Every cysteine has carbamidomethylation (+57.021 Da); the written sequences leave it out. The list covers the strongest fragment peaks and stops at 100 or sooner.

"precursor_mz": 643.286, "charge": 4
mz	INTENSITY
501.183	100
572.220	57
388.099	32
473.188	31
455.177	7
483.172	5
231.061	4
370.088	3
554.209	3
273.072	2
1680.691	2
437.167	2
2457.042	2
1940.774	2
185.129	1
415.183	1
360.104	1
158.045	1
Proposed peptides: no peptide assigned

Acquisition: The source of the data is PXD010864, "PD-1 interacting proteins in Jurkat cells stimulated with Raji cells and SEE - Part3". Organism: Homo sapiens. Affinity purification-mass spectrometry of Twin-Strep-tagged PD-1 expressed in Jurkat T cells to define the PD-1 interactome after contact with Raji B cells, with or without PD-L1 and the superantigen SEE. Cells were lysed before or 2 and 5 min after contact, with untagged PD-1 Jurkat cells as specificity controls, in three biological replicates. The runs here are peak lists from data-dependent runs used for spectral library building. Experimental condition: strain: Jurkat T cells with Raji B cells; material: cell lysate; extract: Strep-Tactin affinity purification of PD-1 complexes. Proteins were digested with trypsin. Recorded on Orbitrap Fusion Lumos. Fragment peaks have been charge-reduced to 1+ wherever their charge could be determined.